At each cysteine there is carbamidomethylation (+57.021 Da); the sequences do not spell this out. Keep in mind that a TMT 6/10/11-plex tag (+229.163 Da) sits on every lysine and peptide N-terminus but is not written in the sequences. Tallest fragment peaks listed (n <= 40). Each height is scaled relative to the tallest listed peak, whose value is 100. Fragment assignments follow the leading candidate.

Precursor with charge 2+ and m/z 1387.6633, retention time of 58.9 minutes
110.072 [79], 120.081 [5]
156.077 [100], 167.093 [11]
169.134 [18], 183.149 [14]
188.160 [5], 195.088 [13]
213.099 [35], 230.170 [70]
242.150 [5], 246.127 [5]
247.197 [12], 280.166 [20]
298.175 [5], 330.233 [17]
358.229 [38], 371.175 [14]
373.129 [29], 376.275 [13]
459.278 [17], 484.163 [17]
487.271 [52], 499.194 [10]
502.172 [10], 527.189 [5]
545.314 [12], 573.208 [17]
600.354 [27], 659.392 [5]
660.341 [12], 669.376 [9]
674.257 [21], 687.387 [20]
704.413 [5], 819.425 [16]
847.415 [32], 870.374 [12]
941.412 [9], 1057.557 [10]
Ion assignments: y1 (156.08); y2 (213.10); y3 (373.13); y4 (502.17); y5 (573.21); y6 (674.26); y8 (870.37); y9 (941.41); b1 (358.23); b2 (487.27); b3 (600.35); b4 (687.39); b5 (847.42); b7 (1057.56); y2-H2O (195.09); y4-H2O (484.16); b4-H2O (669.38); a1 (330.23); a2 (459.28); a4 (659.39); a5 (819.43); int LQ (242.15); int PVT-H2O (280.17); int PVT (298.18); int CPL (371.18); imm. H (110.07); imm. F (120.08); tag ion (230.17)
Peptide call: QELSCPLCLQLFDAPVTAECGH (confidence 0.99)
Chemical formula: C116[13C]4H189N30[15N]O38S3 | Monoisotopic mass: 2773.3076 Da | Precursor error: +1.6 ppm | Explained intensity: 85% | Bonds covered: 14 of 21 | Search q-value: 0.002 | Species: Mus musculus

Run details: Organism of origin: Mus musculus. Sample details: strain: C57BL/6 background; material: tibialis anterior muscle; health: mixed: healthy and Duchenne muscular dystrophy models; time: 80 weeks of age; multiplexed genotypes: wild type, mdx, mdx52 (3 mice each); fraction: IEF fraction 20. Proteins were cut into peptides with trypsin. Peptides were fragmented with HCD and the spectra were recorded on Q Exactive.